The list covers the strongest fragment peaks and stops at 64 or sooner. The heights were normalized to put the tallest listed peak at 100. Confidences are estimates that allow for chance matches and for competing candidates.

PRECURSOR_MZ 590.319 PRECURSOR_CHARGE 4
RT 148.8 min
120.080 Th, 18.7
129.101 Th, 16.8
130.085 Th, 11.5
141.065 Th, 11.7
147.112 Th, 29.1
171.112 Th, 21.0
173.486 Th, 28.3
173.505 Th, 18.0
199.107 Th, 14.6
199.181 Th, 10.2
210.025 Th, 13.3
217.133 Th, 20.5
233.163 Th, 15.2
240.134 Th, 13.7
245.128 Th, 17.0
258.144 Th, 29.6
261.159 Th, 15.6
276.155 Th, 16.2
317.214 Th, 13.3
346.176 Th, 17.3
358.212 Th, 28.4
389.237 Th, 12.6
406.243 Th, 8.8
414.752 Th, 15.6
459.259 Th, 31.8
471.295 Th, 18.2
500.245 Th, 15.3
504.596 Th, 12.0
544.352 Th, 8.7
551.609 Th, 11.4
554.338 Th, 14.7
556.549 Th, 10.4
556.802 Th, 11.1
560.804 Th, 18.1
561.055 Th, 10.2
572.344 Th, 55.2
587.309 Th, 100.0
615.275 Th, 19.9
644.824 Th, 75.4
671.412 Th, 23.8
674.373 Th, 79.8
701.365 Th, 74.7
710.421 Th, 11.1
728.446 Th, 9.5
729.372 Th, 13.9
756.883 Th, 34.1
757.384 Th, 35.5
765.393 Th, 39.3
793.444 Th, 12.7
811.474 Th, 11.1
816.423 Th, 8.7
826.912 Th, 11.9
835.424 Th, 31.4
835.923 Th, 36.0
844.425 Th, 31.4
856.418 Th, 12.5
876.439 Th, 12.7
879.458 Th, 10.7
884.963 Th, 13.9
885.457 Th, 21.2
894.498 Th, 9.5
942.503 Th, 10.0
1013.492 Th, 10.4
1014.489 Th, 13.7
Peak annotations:
147.112	y1 +K
276.155	y2 +E
389.237	y3 +I
674.373	y6 +PST
587.309	y10 2+
644.824	y11 2+ +D
701.365	y12 2+ +I
765.393	y13 2+ +Q
844.425	y15 2+ +GT
199.107	b2 +TP
346.176	b3 +F
459.259	b4 +L
572.344	b5 +L
671.412	b6 +V
129.101	y1-H2O
130.085	y1-NH3
258.144	y2-H2O
756.883	y13-NH3 2+
835.424	y15-H2O 2+
835.923	y15-NH3 2+
884.963	y16-H2O 2+
885.457	y16-NH3 2+
554.338	b5-H2O
710.421	b7-H2O
811.474	b8-H2O
171.112	a2
544.352	a5
217.133	internal PF-CO
233.163	internal FL-CO
245.128	internal PF
261.159	internal FL
358.212	internal PFL
471.295	internal PFLL
500.245	internal DLRD
120.080	imm. F
757.384	y13-NH3 2+ isotope
Leading candidate: TPFLLVGTQIDLRDDPSTIEK
Est. probability: 99%
PTMs: none; Calculated monoisotopic mass: 2357.2478 Da; Matched intensity: 74%; Cleavages seen: 13 of 20; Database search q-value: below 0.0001; Protein: Cell division control protein 42 homolog (Cdc42, P60766); Location: 108-128; Protein's organism: Mus musculus; Neutral mass: 2357.247 Da; Order not fixed by the main ion series: T1-P2, G7-T8, L12-D15, P16-T18

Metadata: The origin of the sample is Mus musculus. Protease: trypsin. Spectra were acquired by HCD fragmentation; the instrument was Orbitrap Fusion Lumos.